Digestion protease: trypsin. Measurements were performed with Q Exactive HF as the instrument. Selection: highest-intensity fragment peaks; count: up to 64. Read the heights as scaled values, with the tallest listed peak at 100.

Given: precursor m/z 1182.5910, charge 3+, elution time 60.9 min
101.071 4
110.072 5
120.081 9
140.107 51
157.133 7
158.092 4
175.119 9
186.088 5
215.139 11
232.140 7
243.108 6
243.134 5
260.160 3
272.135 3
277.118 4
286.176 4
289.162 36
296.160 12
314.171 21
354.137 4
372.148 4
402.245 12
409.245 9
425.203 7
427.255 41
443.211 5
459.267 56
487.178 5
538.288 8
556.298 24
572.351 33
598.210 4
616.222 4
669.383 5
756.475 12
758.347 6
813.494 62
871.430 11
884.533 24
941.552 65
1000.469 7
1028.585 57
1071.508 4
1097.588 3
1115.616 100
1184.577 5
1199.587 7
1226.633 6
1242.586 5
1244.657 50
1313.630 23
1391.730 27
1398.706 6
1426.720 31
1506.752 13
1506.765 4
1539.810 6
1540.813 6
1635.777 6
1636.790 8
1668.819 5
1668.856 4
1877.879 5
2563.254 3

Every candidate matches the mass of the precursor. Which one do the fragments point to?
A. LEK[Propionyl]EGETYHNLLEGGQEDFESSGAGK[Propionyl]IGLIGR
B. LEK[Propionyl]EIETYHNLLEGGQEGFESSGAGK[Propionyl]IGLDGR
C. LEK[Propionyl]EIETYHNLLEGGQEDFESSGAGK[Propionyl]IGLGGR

Result: C, LEK[Propionyl]EIETYHNLLEGGQEDFESSGAGK[Propionyl]IGLGGR.

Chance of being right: 0.90
Annotation: 101.07 Imm-Q; 110.07 Imm-H; 120.08 Imm-F; 158.09 y1-NH3; 175.12 y1; 186.09 internal-GQ; 215.14 a2; 232.14 y2; 243.11 internal-GGQ; 243.13 b2; 272.14 y3-NH3; 277.12 internal-FE; 286.18 internal-EK[Propionyl]-CO; 289.16 y3; 296.16 internal-EK[Propionyl]-H2O; 314.17 internal-EK[Propionyl]; 372.15 internal-EGGQ; 402.25 y4; 409.25 b3-H2O; 425.20 internal-EK[Propionyl]E-H2O; 427.26 b3; 443.21 internal-EK[Propionyl]E; 459.27 y5; 538.29 b4-H2O; 556.30 b4; 572.35 y6; 669.38 b5; 756.48 y7; 813.49 y8; 884.53 y9; 941.55 y10; 1028.59 y11; 1115.62 y12; 1199.59 b9; 1244.66 y13; 1313.63 b10; 1391.73 y14; 1426.72 b11; 1506.75 y15; 1539.81 b12; 1540.81 b12 iso1; 1668.86 b13